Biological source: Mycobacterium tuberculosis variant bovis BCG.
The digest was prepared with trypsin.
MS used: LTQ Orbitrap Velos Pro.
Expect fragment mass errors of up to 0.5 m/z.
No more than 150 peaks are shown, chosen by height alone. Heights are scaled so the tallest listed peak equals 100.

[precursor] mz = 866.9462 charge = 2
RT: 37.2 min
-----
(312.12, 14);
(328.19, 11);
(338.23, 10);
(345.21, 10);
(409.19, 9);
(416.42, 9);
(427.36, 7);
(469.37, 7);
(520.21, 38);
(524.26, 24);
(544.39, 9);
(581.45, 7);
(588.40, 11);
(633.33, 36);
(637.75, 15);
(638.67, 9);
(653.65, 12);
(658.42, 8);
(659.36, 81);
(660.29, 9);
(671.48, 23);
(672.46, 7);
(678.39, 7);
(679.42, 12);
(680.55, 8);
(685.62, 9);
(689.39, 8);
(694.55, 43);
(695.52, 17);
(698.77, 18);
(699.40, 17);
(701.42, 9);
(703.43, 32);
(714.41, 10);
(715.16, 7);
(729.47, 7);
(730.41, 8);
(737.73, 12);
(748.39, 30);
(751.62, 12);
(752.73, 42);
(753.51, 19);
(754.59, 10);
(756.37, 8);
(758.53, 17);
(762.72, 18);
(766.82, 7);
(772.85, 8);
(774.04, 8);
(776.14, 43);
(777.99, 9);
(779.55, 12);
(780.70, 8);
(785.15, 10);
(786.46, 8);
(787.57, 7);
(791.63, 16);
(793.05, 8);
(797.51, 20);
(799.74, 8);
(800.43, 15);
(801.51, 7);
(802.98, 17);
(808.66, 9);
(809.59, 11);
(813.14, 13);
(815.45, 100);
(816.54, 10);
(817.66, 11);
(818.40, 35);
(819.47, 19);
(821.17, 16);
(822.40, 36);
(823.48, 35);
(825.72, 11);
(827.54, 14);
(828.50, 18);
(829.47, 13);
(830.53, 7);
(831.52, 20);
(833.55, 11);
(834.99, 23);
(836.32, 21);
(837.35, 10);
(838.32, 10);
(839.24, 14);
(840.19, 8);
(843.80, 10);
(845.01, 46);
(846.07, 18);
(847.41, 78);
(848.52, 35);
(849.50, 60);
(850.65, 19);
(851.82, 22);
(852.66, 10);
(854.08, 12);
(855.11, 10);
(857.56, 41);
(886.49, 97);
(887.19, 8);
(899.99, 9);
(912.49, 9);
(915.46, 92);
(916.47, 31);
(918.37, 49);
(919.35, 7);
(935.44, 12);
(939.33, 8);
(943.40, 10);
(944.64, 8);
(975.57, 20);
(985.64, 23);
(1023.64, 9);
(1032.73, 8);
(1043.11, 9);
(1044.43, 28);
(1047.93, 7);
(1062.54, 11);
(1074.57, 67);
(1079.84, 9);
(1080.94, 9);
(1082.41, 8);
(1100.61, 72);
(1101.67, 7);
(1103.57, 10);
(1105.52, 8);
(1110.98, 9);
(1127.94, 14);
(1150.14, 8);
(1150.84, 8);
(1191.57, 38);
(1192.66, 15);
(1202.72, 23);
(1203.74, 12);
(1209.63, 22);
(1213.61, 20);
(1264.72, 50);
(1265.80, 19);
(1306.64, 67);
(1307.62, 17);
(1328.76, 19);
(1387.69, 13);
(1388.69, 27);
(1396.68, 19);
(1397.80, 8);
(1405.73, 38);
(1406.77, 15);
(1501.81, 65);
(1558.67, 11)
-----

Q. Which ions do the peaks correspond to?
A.
* 345.21 = y3 +LGR
* 544.39 = y5 +QA
* 659.36 = y6 +D
* 758.53 = y7 +V
* 815.45 = y8 +G
* 886.49 = y9 +A
* 985.64 = y10 +V
* 1100.61 = y11 +D
* 1213.61 = y12 +I
* 1328.76 = y13 +D
* 714.41 = y14++ +V
* 520.21 = b5
* 633.33 = b6 +I
* 748.39 = b7 +D
* 847.41 = b8 +V
* 918.37 = b9 +A
* 975.57 = b10 +G
* 1074.57 = b11 +V
* 1388.69 = b14 +DQA
* 1501.81 = b15 +L
* 328.19 = y3-NH3
* 730.41 = b7-H2O
* 660.29 = y6 M+1
* 816.54 = y8 M+1
* 848.52 = b8 M+1
* 919.35 = b9 M+1
* 1101.67 = y11 M+1

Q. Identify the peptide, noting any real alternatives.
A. [-17.0265]-QPPVDIDVAGVDQALGR
Confidence in the match: 0.99

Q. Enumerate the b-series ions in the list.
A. b5, b6, b7, b8, b9, b10, b11, b14 and b15.

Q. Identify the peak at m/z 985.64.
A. m/z 985.64 is identified as y10, representing the last 10 residues (VAGVDQALGR), charge 1+.